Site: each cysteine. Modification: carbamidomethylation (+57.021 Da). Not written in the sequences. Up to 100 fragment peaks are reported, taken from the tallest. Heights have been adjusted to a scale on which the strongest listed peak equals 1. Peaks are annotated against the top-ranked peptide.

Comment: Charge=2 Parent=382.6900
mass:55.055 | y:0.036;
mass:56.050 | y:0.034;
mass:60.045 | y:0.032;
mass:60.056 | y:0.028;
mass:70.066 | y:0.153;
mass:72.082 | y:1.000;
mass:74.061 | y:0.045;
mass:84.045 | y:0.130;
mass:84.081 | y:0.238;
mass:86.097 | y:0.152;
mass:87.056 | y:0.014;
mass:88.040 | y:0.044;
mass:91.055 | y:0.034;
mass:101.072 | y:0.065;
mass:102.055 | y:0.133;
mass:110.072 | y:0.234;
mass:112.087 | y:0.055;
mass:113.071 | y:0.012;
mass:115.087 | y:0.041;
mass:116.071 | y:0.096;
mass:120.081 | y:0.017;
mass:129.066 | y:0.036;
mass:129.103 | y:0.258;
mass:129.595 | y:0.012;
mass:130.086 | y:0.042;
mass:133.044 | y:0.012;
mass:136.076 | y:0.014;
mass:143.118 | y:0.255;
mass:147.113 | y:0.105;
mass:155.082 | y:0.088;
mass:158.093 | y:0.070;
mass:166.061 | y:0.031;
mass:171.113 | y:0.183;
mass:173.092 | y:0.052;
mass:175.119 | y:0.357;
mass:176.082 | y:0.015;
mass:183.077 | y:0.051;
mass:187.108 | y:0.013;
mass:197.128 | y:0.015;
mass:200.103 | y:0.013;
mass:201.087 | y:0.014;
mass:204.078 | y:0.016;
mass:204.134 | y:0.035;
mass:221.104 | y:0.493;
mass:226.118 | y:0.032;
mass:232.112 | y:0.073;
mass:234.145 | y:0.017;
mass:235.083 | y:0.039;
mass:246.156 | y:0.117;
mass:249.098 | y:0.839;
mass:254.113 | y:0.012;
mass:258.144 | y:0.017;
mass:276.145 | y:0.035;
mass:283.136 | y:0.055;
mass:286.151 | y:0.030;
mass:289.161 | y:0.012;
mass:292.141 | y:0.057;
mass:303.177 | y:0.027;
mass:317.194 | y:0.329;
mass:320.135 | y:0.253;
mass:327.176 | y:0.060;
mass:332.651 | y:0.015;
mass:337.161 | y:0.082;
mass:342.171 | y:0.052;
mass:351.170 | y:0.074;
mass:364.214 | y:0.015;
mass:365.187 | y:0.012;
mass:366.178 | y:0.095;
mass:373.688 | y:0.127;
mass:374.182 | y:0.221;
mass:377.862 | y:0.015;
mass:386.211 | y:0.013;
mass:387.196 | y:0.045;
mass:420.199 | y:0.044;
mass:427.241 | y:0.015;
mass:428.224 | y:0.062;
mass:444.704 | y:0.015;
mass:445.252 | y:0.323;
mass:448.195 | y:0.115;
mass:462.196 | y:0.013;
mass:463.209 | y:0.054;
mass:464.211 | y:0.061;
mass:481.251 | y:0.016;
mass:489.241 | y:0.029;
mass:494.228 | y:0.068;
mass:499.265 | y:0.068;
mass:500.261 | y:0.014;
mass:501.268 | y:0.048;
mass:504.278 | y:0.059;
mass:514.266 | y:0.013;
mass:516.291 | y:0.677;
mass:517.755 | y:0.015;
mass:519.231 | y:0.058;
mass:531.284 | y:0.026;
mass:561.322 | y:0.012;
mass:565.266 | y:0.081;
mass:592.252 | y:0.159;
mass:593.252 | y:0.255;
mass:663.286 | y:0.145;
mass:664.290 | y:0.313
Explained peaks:
  175.119 y1 +R
  246.156 y2 +A
  317.194 y3 +A
  445.252 y4 +Q
  516.291 y5 +A
  158.093 y1-NH3
  427.241 y4-H2O
  428.224 y4-NH3
  499.265 y5-NH3
  74.061 a1
  373.688 prec-H2O^2
  84.045 Q-NH3 immonium
  101.072 Q immonium
  112.087 R-NH3 immonium
Candidate sequences:
#1 TM(ox)AQAAR (confidence 0.99)
Chemical formula: C29H53N11O11S
Calculated monoisotopic mass: 763.3647 Da
Error: +1.0 ppm
Bonds covered: 5 of 6
Residues whose order the peaks leave open: T1-M2

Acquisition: Sample origin: Homo sapiens. The fragmentation method was HCD.